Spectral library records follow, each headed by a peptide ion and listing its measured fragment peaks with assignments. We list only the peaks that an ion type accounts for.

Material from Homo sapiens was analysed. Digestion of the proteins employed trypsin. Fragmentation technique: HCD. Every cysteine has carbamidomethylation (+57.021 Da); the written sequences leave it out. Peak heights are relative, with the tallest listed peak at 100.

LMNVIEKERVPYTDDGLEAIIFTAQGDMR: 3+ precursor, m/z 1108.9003
    217.139 : 13 = a2
    245.133 : 13 = b2
    306.161 : 59 = y2
    359.176 : 41 = b3
    430.251 : 22 = a4
    458.246 : 40 = b4
    478.209 : 13 = y4
    571.327 : 12 = b5
    606.269 : 15 = y5
    677.307 : 24 = y6
    778.354 : 44 = y7
    844.934 : 14 = b14++
    902.460 : 24 = b15++
    925.426 : 90 = y8
    987.513 : 13 = b17++
    1038.510 : 100 = y9
    1052.030 : 27 = b18++
    1087.552 : 36 = b19++
    1144.089 : 25 = b20++
    1151.596 : 37 = y10
    1200.646 : 14 = b21++
    1212.679 : 28 = b10
    1222.638 : 39 = y11
    1351.677 : 32 = y12
    1377.679 : 11 = y24++
    1434.237 : 11 = y25++
    1434.731 : 30 = y25++ iso1
    1521.774 : 18 = y14
Reliability: very strong, 99%

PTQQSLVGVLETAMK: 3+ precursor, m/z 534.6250
    129.102 : 60 = y1-H2O
    147.113 : 40 = y1
    171.112 : 16 = a2
    201.123 : 24 = int. SL
    278.151 : 19 = y2
    349.189 : 16 = y3
    450.236 : 49 = y4
    455.223 : 24 = b4
    524.248 : 37 = b5-H2O
    525.232 : 16 = b5-NH3
    542.257 : 52 = b5
    579.284 : 72 = y5
    637.330 : 36 = b6-H2O
    655.341 : 42 = b6
    692.364 : 97 = y6
    811.425 : 21 = b8
    848.454 : 100 = y8
    947.514 : 21 = y9
Reliability: very strong, 99%

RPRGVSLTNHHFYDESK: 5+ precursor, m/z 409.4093
    102.055 : 10 = immonium E
    110.072 : 100 = immonium H
    120.081 : 65 = immonium F
    129.103 : 35 = y1-H2O
    130.086 : 20 = y1-NH3
    136.076 : 66 = immonium Y
    147.113 : 22 = y1
    216.135 : 7 = y2-H2O
    234.145 : 36 = y2
    252.110 : 7 = int. NH
    313.199 : 16 = int. RGV
    318.190 : 7 = b6-H2O++
    327.196 : 53 = b6++
    345.177 : 17 = y3-H2O
    363.187 : 8 = y3
    383.738 : 22 = b7++
    419.231 : 27 = b11+++
    468.254 : 17 = b12+++
    478.215 : 25 = y4
    491.284 : 17 = b9++
    531.737 : 8 = y8++
    551.302 : 23 = b10-NH3++
    559.813 : 67 = b10++
    560.949 : 15 = b14+++
    561.284 : 17 = b14+++ iso1
    628.345 : 7 = b11++
    641.280 : 16 = y5
    788.351 : 8 = y6
Reliability: very strong, 99%

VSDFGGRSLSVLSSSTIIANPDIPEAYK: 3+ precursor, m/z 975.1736
    147.113 : 6 = y1
    213.087 : 6 = int. PD
    298.140 : 10 = int. PEA
    310.177 : 8 = y2
    327.130 : 8 = int. NPD
    381.212 : 8 = y3
    440.215 : 9 = int. NPDI
    461.203 : 6 = int. PEAY
    466.742 : 5 = y8++
    553.290 : 7 = b11++
    607.309 : 100 = y5
    609.828 : 12 = b12++
    644.339 : 6 = b13-H2O++
    653.343 : 7 = b13++
    687.862 : 10 = b14-H2O++
    720.393 : 24 = y6
    781.894 : 24 = b16-H2O++
    835.419 : 6 = y7
    838.437 : 12 = b17-H2O++
    919.465 : 8 = b9
    932.474 : 78 = y8
    1006.498 : 11 = b10
    1046.518 : 42 = y9
    1105.566 : 28 = b11
    1117.552 : 46 = y10
    1218.648 : 26 = b12
    1230.638 : 34 = y11
    1343.725 : 7 = y12
Reliability: very strong, 99%

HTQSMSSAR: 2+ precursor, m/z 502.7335
    110.072 : 96 = immonium H
    158.093 : 3 = y1-NH3
    175.119 : 10 = y1
    211.117 : 3 = a2
    239.114 : 30 = b2
    493.728 : 100 = p-H2O++
    551.262 : 4 = y5
    638.289 : 19 = y6
    748.336 : 4 = y7-H2O
    749.326 : 4 = y7-NH3
    766.349 : 42 = y7
    867.399 : 53 = y8
Reliability: very strong, 99%